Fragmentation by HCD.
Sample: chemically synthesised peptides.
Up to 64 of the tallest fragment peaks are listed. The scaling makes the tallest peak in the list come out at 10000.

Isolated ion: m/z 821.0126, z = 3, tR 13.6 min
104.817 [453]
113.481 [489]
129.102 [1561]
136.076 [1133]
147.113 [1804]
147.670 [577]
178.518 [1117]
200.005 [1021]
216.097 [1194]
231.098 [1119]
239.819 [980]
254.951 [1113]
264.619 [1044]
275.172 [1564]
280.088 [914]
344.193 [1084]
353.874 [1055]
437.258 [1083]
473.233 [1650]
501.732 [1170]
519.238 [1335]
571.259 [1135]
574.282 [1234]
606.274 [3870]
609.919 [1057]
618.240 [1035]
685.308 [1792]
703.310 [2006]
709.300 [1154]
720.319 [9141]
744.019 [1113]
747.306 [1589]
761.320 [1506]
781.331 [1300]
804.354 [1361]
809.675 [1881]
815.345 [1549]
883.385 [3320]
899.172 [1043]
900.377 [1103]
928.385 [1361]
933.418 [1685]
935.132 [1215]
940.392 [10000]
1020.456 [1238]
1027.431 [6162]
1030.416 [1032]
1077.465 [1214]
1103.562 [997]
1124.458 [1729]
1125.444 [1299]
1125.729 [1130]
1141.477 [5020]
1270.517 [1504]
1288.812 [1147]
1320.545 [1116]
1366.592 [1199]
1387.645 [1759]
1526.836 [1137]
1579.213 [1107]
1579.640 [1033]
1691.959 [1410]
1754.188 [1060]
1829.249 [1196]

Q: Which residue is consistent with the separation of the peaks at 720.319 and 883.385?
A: Measured gap 163.066 versus residue mass 163.063: a match to tyrosine (Y).

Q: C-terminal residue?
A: K, lysine.

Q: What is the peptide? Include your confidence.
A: TNKETETESGNENSGYNSDEQK
ID confidence: high

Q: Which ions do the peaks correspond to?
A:
- y8, 940.392
- y6, 720.319
- y9, 1027.431
- y10, 1141.477
- y5, 606.274
- y7, 883.385
- y1, 147.113
- b6-H2O, 685.308
- y10-NH3, 1124.458
- b8, 933.418
- b4, 473.233
- y2, 275.172
- y1-H2O, 129.102
- p-NH3(3+), 815.345
- b14(2+), 761.320
- y11, 1270.517
- b17(2+), 928.385
- y4, 519.238
- b15-NH3(2+), 781.331
- b9, 1020.456
- b5, 574.282
- b10, 1077.465
- b2, 216.097
- b9-H2O(2+), 501.732
- b13-NH3(2+), 709.300
- imm. Y, 136.076
- int. ET, 231.098
- b12, 1320.545
- b3, 344.193

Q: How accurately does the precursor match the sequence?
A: 0.0 ppm, based on a calculated m/z of 821.0126.

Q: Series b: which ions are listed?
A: b2, b3, b4, b5, b8, b9, b10, b12, b14 and b17.